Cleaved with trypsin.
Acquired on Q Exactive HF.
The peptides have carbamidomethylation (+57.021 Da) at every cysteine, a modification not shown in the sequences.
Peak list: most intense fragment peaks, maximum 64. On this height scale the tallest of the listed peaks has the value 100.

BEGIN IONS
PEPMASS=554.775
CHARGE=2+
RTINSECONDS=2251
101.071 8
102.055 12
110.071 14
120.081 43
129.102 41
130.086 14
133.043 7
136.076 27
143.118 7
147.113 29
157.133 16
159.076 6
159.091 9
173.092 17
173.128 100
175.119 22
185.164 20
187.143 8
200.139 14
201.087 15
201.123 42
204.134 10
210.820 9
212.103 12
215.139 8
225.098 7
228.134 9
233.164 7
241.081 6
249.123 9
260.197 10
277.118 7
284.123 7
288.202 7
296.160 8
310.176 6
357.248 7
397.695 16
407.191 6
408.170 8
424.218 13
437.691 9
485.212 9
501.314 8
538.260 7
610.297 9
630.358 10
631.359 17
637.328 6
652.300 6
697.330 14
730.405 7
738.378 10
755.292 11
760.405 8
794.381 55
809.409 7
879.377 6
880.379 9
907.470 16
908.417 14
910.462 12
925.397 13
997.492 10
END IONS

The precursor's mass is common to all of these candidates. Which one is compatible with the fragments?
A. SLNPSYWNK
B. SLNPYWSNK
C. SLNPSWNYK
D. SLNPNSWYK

It is C, SLNPSWNYK.

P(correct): 99%
Fragment assignments: 129.102 is y1-H2O, 130.086 is y1-NH3, 136.076 is imm(Y), 147.113 is y1, 159.091 is imm(W), 173.128 is a2, 201.123 is b2, 310.176 is y2, 397.695 is y6++, 407.191 is y3-NH3, 424.218 is y3, 485.212 is int(NPSW), 610.297 is y4, 697.330 is y5, 794.381 is y6, 908.417 is y7